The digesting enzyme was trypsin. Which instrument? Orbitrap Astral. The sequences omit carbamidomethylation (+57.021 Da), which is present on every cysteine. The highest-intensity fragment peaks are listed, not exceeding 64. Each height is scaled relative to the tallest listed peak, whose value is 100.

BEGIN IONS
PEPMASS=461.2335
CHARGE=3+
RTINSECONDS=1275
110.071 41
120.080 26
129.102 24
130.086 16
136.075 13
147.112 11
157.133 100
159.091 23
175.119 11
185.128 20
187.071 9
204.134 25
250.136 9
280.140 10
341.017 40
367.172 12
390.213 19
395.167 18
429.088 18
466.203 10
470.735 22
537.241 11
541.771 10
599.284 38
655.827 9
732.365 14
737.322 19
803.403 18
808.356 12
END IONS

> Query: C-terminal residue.
Lysine, written K.

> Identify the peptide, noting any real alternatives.
* ALDAAHAAAEAWGK (confidence 99%)

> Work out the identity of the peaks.
147.112 → y1
204.134 → y2
390.213 → y3
732.365 → y7
803.403 → y8
470.735 → y9++
541.771 → y11++
599.284 → y12++
655.827 → y13++
185.128 → b2
129.102 → y1-H2O
130.086 → y1-NH3
157.133 → a2
187.071 → int(DA)
280.140 → int(AAH)
395.167 → int(DAAH)
110.071 → imm. H
159.091 → imm. W

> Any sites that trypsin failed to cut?
No site was missed.

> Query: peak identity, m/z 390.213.
m/z 390.213 is assigned as y3, that is, the last 3 residues (WGK), charge 1+.